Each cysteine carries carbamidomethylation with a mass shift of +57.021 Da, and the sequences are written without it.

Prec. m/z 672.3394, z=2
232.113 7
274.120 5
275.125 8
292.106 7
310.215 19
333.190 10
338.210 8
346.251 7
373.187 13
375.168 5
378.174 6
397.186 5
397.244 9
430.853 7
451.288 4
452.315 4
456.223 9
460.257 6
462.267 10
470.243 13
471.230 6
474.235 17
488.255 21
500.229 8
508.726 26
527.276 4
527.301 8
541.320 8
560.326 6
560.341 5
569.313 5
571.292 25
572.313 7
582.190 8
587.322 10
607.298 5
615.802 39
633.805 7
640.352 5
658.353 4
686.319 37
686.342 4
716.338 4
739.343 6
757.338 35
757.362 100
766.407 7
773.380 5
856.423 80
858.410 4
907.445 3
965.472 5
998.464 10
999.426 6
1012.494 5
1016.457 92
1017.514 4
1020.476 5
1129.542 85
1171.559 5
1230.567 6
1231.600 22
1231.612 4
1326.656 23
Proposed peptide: ITICVADTHSAR
Assignment confidence: 0.99
Could also be: n/a
Mods: only the fixed ones | Calculated monoisotopic mass: 1342.6663 Da | Precursor mass error: -1.6 ppm | Cleavages seen: 9 of 11 | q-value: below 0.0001 | From protein: Probable cytosol aminopeptidase (pepA, Q57E51) | Neutral mass: 1342.664 Da | Order not shown by the fragments: S10-R12
Assigned peaks: 333.19 (y_3), 470.24 (y_4), 571.29 (y_5), 686.32 (y_6), 757.36 (y_7), 856.42 (y_8), 1016.46 (y_9), 508.73 (y_9^2+), 1129.54 (y_10), 1230.57 (y_11), 615.80 (y_11^2+), 488.26 (b_4), 587.32 (b_5), 658.35 (b_6), 773.38 (b_7), 739.34 (y_7-18), 998.46 (y_9-18), 999.43 (y_9-17), 500.23 (y_9-17^2+), 310.22 (b_3-18), 569.31 (b_5-18), 640.35 (b_6-18), 460.26 (a_4), 274.12 (internal IC), 373.19 (internal ICV), 375.17 (internal TIC), 474.24 (internal TICV)

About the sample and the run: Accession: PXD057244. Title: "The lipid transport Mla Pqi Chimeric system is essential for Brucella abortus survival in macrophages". The material is from Brucella abortus. Sample details: material: cell lysate; extract: Strep-tag affinity pull-down of MpcA (MagStrep XT beads). Proteins were digested with trypsin. Acquisition instrument: timsTOF Pro.